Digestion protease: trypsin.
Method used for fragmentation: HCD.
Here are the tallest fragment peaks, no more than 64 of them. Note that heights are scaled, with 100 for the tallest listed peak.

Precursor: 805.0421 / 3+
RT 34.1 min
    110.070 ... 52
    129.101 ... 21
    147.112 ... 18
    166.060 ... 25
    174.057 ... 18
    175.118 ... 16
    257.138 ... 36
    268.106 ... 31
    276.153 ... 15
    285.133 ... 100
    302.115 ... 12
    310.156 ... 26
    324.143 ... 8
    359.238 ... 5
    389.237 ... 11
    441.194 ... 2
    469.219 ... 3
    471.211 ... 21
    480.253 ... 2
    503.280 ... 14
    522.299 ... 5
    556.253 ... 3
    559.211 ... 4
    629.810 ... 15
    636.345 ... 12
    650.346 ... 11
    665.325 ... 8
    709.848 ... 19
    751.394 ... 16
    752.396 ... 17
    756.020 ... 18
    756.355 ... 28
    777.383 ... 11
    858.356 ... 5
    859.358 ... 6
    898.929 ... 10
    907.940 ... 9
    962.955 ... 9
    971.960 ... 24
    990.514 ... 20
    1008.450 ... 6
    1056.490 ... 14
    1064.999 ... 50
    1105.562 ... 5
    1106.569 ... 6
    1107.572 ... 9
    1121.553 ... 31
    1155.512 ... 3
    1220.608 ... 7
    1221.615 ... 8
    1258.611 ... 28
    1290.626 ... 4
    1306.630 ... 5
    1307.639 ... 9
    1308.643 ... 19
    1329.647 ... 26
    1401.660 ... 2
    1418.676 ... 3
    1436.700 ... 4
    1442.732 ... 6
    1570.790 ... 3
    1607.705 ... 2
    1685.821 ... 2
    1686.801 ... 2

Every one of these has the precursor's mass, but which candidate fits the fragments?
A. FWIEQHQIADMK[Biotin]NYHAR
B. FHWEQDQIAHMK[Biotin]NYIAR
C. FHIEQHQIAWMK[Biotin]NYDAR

Choice B (FHWEQDQIAHMK[Biotin]NYIAR). Tally of matched b and y ions: 1 for A, 18 for B and 5 for C.

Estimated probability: 0.90
Assigned peaks: [(110.070, "H immonium"), (175.118, "y(1)"), (257.138, "a(2)"), (285.133, "b(2)"), (324.143, "internal-HW"), (359.238, "y(3)"), (469.219, "internal-K[Biotin]N"), (471.211, "b(3)"), (522.299, "y(4)"), (559.211, "internal-WEQD"), (629.810, "y(8)²⁺"), (636.345, "y(5)"), (665.325, "y(9)²⁺"), (756.020, "y(16)³⁺"), (756.355, "y(16)³⁺+i"), (777.383, "y(11)-NH3²⁺"), (898.929, "y(13)-NH3²⁺"), (962.955, "y(14)-H2O²⁺"), (971.960, "y(14)²⁺"), (990.514, "y(6)"), (1056.490, "y(15)-NH3²⁺"), (1064.999, "y(15)²⁺"), (1121.553, "y(7)"), (1155.512, "b(9)"), (1258.611, "y(8)"), (1329.647, "y(9)"), (1442.732, "y(10)"), (1570.790, "y(11)"), (1685.821, "y(12)")]